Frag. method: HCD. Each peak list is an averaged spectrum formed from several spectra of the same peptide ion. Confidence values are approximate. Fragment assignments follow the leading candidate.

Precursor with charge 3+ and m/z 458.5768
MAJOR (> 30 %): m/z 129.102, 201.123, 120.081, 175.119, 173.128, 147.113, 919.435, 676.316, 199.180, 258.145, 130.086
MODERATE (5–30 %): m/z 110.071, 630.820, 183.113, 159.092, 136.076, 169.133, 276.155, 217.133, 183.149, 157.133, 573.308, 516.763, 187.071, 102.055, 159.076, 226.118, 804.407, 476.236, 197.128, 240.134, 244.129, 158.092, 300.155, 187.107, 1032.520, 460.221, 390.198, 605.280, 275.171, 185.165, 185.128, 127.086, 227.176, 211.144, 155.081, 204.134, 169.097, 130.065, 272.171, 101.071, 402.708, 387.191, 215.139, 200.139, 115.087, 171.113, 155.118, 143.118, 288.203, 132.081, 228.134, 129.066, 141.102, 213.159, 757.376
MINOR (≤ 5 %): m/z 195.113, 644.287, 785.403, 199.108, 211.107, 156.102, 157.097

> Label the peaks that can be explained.
y1 (147.113) | y2 (276.155) | y4 (476.236) | y5 (605.280) | y6 (676.316) | y7 (804.407) | y7(2+) (402.708) | y8 (919.435) | y8(2+) (460.221) | y9 (1032.520) | y9(2+) (516.763) | y10(2+) (573.308) | y11(2+) (630.820) | y1-H2O (129.102) | y1-NH3 (130.086) | y2-H2O (258.145) | y3-H2O (387.191) | b2-H2O (211.107) | a2 (201.123) | immonium E (102.055)

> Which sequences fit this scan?
IDLLDKAEAEEK (high, 99%)

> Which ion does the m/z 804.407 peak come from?
The annotation at m/z 804.407 is y7, which stands for the last 7 residues (KAEAEEK), charge 1+.